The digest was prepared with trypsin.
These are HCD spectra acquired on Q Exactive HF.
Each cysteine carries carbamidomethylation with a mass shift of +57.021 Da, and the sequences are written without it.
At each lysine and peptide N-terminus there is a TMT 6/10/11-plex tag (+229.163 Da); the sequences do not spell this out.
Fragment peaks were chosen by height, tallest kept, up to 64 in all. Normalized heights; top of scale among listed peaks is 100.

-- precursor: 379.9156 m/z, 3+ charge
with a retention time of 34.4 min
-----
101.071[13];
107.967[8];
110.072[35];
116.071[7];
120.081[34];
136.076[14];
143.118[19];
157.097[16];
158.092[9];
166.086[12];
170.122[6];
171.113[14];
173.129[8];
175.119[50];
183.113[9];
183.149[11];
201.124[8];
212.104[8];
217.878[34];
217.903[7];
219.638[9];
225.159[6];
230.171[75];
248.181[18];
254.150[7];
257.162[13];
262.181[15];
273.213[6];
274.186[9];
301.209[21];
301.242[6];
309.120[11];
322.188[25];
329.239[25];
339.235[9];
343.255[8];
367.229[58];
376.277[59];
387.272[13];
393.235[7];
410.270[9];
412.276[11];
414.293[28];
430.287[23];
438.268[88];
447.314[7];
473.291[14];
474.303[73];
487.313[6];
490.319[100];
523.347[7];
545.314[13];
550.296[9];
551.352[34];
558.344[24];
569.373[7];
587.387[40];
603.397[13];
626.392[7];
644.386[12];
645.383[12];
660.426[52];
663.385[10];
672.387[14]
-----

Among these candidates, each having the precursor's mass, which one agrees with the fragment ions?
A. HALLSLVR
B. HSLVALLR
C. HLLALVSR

Which one? A, HALLSLVR. Matches (b and y ions) = 9 for A, 2 for B and 3 for C.

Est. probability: 99%
Interpreted peaks: 110.07 H immonium | 158.09 y1-NH3 | 175.12 y1 | 219.64 b2^2 | 230.17 cleaved tag | 257.16 y2-NH3 | 274.19 y2 | 339.24 a1 | 367.23 b1 | 387.27 y3 | 410.27 a2 | 438.27 b2 | 474.30 y4 | 551.35 b3 | 569.37 y5-H2O | 587.39 y5